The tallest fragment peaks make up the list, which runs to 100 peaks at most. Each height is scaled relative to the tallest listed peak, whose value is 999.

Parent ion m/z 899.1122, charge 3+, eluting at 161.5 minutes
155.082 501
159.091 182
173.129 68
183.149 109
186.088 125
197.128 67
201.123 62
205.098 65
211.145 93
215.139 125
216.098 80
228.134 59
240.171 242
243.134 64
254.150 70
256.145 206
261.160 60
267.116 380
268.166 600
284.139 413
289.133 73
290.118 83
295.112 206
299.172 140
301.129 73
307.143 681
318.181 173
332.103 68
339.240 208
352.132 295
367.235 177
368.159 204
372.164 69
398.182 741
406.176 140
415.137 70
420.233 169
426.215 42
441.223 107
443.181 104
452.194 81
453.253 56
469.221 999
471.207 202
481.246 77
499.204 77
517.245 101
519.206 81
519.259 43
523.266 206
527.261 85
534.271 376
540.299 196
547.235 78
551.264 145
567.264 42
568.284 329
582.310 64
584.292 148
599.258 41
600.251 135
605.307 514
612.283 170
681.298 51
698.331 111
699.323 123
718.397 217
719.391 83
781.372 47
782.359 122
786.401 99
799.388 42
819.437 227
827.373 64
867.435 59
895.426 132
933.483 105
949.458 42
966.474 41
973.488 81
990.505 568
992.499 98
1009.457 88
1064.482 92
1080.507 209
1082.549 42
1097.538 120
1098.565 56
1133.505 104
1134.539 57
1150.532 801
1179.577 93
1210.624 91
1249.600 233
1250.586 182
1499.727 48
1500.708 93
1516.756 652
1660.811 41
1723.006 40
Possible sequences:
1. MYGFLPWNAVPGIVC(cam)GNTLANIC(cam)K (confidence 0.99)
Modifications: carbamidomethylation on C15 and carbamidomethylation on C23
Molecular formula: C122H187N31O32S3
Calculated monoisotopic mass: 2694.3121 Da
Error: +1.0 ppm
Matched intensity: 76%
Backbone bonds with an ion: 18 of 23
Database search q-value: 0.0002
Observed mass: 2694.315 Da
Marked peaks: 469.221 internal-PWNA, 1150.532 y10, 398.182 internal-PWN, 307.143 y2, 1516.756 y14, 268.166 internal-AVP, 990.505 y9, 605.307 y5, 155.082 internal-PG, 284.139 internal-PW, 267.116 a2, 534.271 y4, 568.284 internal-PWNAV, 352.132 b3, 1249.600 y11, 819.437 y7, 718.397 y6, 1080.507 b9, 295.112 b2, 256.145 internal-PW-CO, 368.159 internal-YGF, 471.207 a4, 159.091 immonium W, 367.235 internal-VPGI, 318.181 internal-GFL, 612.283 b5, 420.233 y3, 584.292 a5, 299.172 internal-LAN, 895.426 b7, 215.139 internal-TL, 186.088 internal-NA, 183.149 internal-LP-CO, 933.483 y8, 1133.505 y10-NH3, 517.245 y4-NH3, 211.145 internal-LP, 1179.577 b10, 1009.457 b8, 527.261 internal-PGIVC(cam), 290.118 y2-NH3, 973.488 y9-NH3, 216.098 internal-NT, 499.204 b4, 481.246 internal-YGFL, 289.133 y2-H2O, 301.129 internal-WN, 254.150 internal-VPG, 372.164 internal-WNA, 332.103 internal-C(cam)GN, 197.128 internal-VP, 205.098 internal-GF, 261.160 internal-FL, 228.134 internal-NI, 1499.727 y14-NH3, 567.264 y10-NH3^2

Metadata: The sample: organism: Carassius carassius. Protein digestion was performed with trypsin. Instrument: Q Exactive.